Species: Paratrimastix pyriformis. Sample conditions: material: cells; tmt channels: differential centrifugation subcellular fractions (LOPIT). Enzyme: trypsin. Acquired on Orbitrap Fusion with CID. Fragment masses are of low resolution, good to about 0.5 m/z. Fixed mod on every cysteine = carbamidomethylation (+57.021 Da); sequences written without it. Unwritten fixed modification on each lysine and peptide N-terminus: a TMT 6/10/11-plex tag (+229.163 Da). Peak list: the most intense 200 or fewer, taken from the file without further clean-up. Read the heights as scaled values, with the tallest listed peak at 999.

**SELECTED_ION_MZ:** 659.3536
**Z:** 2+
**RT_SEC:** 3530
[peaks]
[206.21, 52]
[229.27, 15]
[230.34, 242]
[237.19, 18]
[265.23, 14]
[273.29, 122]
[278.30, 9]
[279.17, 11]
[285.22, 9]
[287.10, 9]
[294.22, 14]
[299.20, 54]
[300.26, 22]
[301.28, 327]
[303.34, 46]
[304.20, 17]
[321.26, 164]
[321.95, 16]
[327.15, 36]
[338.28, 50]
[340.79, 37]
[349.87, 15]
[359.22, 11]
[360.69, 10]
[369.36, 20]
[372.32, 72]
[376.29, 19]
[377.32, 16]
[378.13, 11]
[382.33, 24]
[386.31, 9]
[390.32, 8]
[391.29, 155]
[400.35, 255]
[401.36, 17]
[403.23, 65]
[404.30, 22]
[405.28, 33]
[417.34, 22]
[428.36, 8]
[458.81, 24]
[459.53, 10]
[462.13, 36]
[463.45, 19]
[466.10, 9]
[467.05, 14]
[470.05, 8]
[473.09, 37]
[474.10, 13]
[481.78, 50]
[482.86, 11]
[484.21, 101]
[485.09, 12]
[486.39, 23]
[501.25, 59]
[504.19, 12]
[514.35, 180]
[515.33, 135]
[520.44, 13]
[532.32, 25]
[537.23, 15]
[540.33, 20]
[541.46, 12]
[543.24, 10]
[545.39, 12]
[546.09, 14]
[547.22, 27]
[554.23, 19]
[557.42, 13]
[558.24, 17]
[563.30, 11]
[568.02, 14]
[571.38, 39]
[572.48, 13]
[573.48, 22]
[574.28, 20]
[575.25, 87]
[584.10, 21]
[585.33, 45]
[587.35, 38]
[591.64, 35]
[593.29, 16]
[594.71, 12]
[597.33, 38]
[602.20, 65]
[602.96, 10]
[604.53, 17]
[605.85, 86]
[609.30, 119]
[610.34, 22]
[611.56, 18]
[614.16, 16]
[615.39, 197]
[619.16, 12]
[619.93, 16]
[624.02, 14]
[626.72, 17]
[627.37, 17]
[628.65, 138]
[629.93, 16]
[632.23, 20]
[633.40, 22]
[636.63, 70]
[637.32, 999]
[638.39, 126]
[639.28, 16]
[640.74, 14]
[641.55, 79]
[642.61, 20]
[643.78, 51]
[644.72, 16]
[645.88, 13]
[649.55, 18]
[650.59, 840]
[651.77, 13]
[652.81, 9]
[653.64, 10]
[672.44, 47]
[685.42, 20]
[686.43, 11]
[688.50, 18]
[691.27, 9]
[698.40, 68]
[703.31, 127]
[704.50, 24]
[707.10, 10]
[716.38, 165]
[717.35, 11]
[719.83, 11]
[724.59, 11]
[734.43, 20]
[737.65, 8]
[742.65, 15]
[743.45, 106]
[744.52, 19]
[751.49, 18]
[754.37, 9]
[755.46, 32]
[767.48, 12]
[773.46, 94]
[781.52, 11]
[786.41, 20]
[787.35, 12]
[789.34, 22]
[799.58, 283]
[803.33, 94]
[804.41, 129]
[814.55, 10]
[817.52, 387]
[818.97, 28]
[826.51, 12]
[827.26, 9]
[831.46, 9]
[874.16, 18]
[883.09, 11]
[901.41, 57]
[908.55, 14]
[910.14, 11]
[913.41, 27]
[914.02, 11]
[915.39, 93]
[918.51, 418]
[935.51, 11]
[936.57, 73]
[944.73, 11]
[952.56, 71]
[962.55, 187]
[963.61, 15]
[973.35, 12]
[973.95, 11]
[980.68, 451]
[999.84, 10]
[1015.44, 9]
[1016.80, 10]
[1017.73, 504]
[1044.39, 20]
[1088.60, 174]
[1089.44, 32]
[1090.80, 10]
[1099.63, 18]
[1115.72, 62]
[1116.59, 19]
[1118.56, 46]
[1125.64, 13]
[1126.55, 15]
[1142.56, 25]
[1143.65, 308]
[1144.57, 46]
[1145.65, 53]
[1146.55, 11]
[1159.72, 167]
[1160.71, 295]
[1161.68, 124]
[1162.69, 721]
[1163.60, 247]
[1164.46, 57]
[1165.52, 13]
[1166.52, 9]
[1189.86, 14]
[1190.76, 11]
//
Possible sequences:
#1 AVNTTTYYR (confidence 99%)
Mods: only the fixed ones
Elemental formula: C56[13C]4H93N14[15N]O18
Precursor error: -0.1 ppm
Protein match: Actin-binding protein F (PAPYR_115, A0ABQ8UXR4)
Position in protein: 464-472
Measured neutral mass: 1316.693 Da
Order taken from the database: none
Fragment ions: 273.29 is a1, 301.28 is b1, 321.26 is y2-NH3, 338.28 is y2, 372.32 is a2, 382.33 is b2-H2O, 400.35 is b2, 401.36 is b2 iso1, 484.21 is y3-NH3, 485.09 is y3-NH3 iso1, 486.39 is a3, 501.25 is y3, 514.35 is b3, 585.33 is y4-NH3, 597.33 is b4-H2O, 615.39 is b4, 650.59 is prec-H2O++, 698.40 is b5-H2O, 703.31 is y5, 704.50 is y5 iso1, 716.38 is b5, 717.35 is b5 iso1, 786.41 is y6-H2O, 787.35 is y6-H2O iso1, 799.58 is b6-H2O, 804.41 is y6, 817.52 is b6, 918.51 is y7, 952.56 is a7, 962.55 is b7-H2O, 980.68 is b7, 1017.73 is y8, 1143.65 is b8, 1144.57 is b8 iso1